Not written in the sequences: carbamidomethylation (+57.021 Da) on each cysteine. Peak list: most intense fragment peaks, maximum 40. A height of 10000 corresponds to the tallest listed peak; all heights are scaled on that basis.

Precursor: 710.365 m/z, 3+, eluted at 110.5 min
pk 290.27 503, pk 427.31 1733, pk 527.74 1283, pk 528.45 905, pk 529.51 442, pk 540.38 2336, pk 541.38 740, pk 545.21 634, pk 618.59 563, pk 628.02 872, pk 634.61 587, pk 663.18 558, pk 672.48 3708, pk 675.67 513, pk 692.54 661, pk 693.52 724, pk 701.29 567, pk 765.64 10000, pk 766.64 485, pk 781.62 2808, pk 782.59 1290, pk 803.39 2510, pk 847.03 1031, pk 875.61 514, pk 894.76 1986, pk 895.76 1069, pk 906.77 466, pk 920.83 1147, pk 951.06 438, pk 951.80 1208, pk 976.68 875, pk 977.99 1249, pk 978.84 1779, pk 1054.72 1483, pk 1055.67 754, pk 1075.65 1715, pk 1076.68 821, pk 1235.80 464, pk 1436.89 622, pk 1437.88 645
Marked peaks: 290.27 (y2) | 427.31 (y3) | 527.74 (y8++) | 540.38 (y4) | 541.38 (y4 M+1) | 618.59 (b10++) | 628.02 (y10++) | 634.61 (y15+++) | 672.48 (y16+++) | 692.54 (y5-H2O) | 693.52 (y5-NH3) | 781.62 (y6) | 782.59 (y6 M+1) | 875.61 (b7) | 894.76 (y7 or y14++) | 920.83 (b15++) | 951.06 (y15++) | 976.68 (b8) | 977.99 (b16++) | 1054.72 (y8) | 1055.67 (y8 M+1) | 1075.65 (b9) | 1076.68 (b9 M+1) | 1235.80 (b10)
Call: DLLFRDDTVCLAK[+42.0106]LHDR (confidence 0.90)
PTMs: acetylation on K13 | Chemical formula: C92H149N27O29S | Calculated monoisotopic mass: 2128.0735 Da | Cleavages seen: 11 of 16 | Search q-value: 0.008 | Protein's organism: Homo sapiens

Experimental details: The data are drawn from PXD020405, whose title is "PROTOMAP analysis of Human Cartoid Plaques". The origin of the sample is Homo sapiens. Conditions of this sample: material: carotid atherosclerotic plaque tissue; clinical group: carotid atherosclerosis; method: SDS-PAGE in-gel tryptic digest, label-free LC-MS/MS; fraction: gel band 7. Enzymatic digestion was performed using trypsin. Peptide fragmentation: CID. Fragment m/z values are accurate only to about 0.5.